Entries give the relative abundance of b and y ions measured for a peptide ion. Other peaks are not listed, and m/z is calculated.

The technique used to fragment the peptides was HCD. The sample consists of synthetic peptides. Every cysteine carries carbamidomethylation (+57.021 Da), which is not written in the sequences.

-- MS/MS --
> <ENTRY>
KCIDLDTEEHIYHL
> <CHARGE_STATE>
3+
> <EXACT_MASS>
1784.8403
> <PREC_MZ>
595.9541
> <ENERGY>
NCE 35
 mass/charge       Height   annotation
======================================
    132.1019          470           y1
    269.1608          999           y2
    289.1329          382           b2
    341.6872          352         y5++
    402.2169          176           b3
    406.2085           88         y6++
    432.2242          676           y3
    470.7298           59         y7++
    517.2439          470           b4
    521.2536          264         y8++
    545.3082          382           y4
    578.7671          176         y9++
    621.2770          940        b10++
    630.3279          264           b5
    635.3091          176        y10++
    677.8190          264        b11++
    682.3671          411           y5
    692.8226          235        y11++
    745.3549          470           b6
    749.3646          176        y12++
    759.3506          176        b12++
    811.4097          235           y6
    827.8801           29        b13++
    829.3799          147        y13++
    846.4026           88           b7
    940.4523          118           y7
    975.4452          118           b8
   1041.5000          147           y8
   1104.4878          294           b9
   1156.5270          235           y9
   1241.5466           59          b10
   1269.6110           29          y10
   1384.6379          118          y11

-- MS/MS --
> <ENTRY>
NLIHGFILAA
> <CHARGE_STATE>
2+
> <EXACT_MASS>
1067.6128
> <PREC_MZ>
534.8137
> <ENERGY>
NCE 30
 mass/charge       Height   annotation
======================================
    161.0921          579           y2
    228.1343           60           b2
    274.1761           50           y3
    341.2183           30           b3
    341.6872           30         b6++
    398.2292           40         b7++
    454.7713           20         b8++
    478.2773           90           b4
    534.3286           50           y5
    535.2987           80           b5
    682.3671          370           b6
    728.4090           10           y7
    795.4512          999           b7
    841.4930           30           y8
    908.5353          549           b8
    979.5724           50           b9

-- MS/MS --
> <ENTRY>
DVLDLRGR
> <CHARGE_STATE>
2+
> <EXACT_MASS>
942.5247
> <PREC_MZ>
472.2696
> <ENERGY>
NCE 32
 mass/charge       Height   annotation
======================================
    175.1190           40           y1
    215.1026          180           b2
    232.1404           60           y2
    251.1664          999         y4++
    308.6799           60         y5++
    328.1867           20           b3
    356.7030           40         b6++
    365.2219          120         y6++
    388.2415           10           y3
    414.7561          779         y7++
    443.2137           20           b4
    501.3256           50           y4
    616.3525           80           y5
    712.3988          300           b6
    729.4366           70           y6
    769.4203           20           b7

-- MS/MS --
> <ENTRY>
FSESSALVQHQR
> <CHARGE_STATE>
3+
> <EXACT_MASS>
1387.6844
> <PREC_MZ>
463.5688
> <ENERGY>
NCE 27
 mass/charge       Height   annotation
======================================
    175.1190           60           y1
    220.6219           10         y3++
    235.1077          220           b2
    284.6512           10         y4++
    303.1775          130           y2
    334.1854           60         y5++
    390.7274          110         y6++
    426.2459          130         y7++
    440.2365          220           y3
    469.7620          210         y8++
    513.2780          549         y9++
    568.2950          410           y4
    577.7993          609        y10++
    609.2515           10           b6
    621.3153          999        y11++
    667.3634          360           y5
    722.3356           10           b7
    780.4475          200           y6
    851.4846           90           y7
    938.5167           70           y8
   1025.5487           80           y9

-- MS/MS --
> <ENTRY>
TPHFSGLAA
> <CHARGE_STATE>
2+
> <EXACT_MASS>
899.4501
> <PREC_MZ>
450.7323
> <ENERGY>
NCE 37
 mass/charge       Height   annotation
======================================
    161.0921          999           y2
    199.1077           50           b2
    314.1479           20         b6++
    336.1666          360           b3
    483.2350          150           b4
    570.2671           60           b5
    627.2885          440           b6
    740.3726          250           b7
    811.4097           20           b8

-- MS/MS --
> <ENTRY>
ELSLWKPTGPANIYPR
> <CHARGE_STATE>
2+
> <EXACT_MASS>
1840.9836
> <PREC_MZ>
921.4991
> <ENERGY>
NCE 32
 mass/charge       Height   annotation
======================================
    175.1190           10           y1
    243.1339           40           b2
    272.1717           40           y2
    330.1660          120           b3
    435.2350           20           y3
    443.2500           60           b4
    543.2905           40        y10++
    607.3380          110        y11++
    629.3293           70           b5
    700.3777           20        y12++
    757.4243           10           b6
    800.4357           30        y14++
    830.4519           40           y7
    887.4734           40           y8
    988.5211           40           y9
   1085.5739          999          y10
   1213.6688          180          y11
   1399.7480           70          y12

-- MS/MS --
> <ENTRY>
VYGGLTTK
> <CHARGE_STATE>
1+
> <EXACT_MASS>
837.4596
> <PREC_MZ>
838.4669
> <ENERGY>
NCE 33
 mass/charge       Height   annotation
======================================
    147.1128          190           y1
    248.1605          360           y2
    263.1390          200           b2
    320.1605           70           b3
    349.2082          999           y3
    377.1819          350           b4
    490.2660          120           b5
    519.3137          290           y5
    576.3351          789           y6
    591.3137          110           b6
    739.3985          390           y7

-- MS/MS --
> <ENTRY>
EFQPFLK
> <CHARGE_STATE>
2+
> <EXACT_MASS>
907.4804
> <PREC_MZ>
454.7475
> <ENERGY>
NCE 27
 mass/charge       Height   annotation
======================================
    147.1128           90           y1
    260.1969          150           y2
    277.1183           20           b2
    405.1768           10           b3
    407.2653           80           y3
    504.3181          999           y4
    632.3766           60           y5
    779.4450           20           y6

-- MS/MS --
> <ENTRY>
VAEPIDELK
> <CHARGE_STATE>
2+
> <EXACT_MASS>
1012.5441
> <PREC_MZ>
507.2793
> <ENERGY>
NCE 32
 mass/charge       Height   annotation
======================================
    147.1128           50           y1
    171.1128          669           b2
    260.1969           90           y2
    300.1554           90           b3
    309.1789           10         y5++
    357.7053          230         y6++
    389.2395           60           y3
    504.2664          260           y4
    617.3505          110           y5
    714.4033          999           y6
    843.4458          270           y7
    914.4829          310           y8

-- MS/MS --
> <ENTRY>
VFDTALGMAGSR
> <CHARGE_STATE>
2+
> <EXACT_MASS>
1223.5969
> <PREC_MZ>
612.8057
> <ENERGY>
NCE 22
 mass/charge       Height   annotation
======================================
    175.1190           20           y1
    247.1441          370           b2
    262.1510           30           y2
    319.1725          140           y3
    362.1711          200           b3
    390.2096          170           y4
    463.2187          130           b4
    489.7373           30        y10++
    521.2501          150           y5
    534.2559          320           b5
    563.2715           90        y11++
    578.2715          999           y6
    647.3399          290           b6
    691.3556          669           y7
    704.3614           60           b7
    762.3927          250           y8
    835.4019           50           b8
    863.4404          190           y9
    906.4390           40           b9
    963.4604           10          b10
    978.4673          579          y10
   1125.5358           50          y11

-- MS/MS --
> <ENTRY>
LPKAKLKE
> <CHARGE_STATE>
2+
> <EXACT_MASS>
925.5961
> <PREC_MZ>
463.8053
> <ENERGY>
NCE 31
 mass/charge       Height   annotation
======================================
    148.0604           70           y1
    211.1441           60           b2
    276.1554           80           y2
    339.2391           20           b3
    358.7369           80         y6++
    389.2395           40           y3
    390.2787           80         b7++
    407.2633          999         y7++
    410.2762           20           b4
    517.3344           50           y4
    538.3712           70           b5
    588.3715          210           y5
    651.4552           30           b6
    716.4665          270           y6
    813.5193          210           y7

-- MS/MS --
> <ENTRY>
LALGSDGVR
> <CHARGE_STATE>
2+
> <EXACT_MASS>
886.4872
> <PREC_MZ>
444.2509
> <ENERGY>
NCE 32
 mass/charge       Height   annotation
======================================
    175.1190          180           y1
    185.1284          509           b2
    298.2125           20           b3
    331.2088          410           y3
    352.1903           50         y7++
    446.2358           60           y4
    533.2678          200           y5
    590.2892          999           y6
    703.3734          899           y7
    774.4105          370           y8